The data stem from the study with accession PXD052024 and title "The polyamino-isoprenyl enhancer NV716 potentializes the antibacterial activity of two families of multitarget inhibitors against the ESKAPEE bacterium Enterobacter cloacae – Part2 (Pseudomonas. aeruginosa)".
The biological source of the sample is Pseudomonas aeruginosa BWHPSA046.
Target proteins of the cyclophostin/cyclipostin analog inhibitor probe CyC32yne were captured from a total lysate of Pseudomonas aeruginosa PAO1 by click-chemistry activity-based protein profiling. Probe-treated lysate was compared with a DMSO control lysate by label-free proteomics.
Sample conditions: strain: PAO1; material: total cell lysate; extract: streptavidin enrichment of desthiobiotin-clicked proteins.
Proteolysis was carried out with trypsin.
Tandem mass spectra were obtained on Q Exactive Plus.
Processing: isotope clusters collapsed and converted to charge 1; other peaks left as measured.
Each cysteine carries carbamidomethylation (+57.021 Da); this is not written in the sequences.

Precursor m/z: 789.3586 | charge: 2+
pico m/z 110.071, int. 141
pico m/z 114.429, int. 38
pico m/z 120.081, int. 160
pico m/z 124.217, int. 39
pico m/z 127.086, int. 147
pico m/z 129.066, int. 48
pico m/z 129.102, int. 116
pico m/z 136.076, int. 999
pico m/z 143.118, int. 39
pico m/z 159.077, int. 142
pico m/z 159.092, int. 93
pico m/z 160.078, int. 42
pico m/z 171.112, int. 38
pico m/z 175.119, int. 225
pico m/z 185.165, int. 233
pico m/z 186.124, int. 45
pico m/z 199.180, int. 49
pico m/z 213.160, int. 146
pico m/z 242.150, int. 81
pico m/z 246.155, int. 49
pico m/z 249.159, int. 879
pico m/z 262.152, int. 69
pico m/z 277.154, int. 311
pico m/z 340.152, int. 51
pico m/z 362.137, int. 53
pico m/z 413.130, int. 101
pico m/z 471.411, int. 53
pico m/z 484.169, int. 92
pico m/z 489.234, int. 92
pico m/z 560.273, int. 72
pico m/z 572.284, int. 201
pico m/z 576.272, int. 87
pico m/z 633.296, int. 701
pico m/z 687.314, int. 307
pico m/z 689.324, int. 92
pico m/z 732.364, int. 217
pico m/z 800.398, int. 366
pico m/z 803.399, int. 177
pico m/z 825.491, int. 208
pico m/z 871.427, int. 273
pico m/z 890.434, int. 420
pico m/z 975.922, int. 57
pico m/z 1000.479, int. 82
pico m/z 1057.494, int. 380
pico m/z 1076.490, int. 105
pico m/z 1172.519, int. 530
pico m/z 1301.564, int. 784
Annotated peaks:
175.12 y1
246.16 y2
572.28 y4
687.31 y5
800.40 y6
871.43 y7
1000.48 y8
1057.49 y9
1172.52 y10
1301.56 y11
277.15 b2
249.16 a2
136.08 Y immonium
Likeliest peptide: YIEDGEALDYYAR, 0.99
Modifications: none; Formula: C71H100N16O25; Calculated mass: 1576.7046 Da; Intensity explained: 56%; Bonds covered: 10 of 12; Precursor neutral mass: 1576.703 Da; Residues whose order the peaks leave open: Y1-I2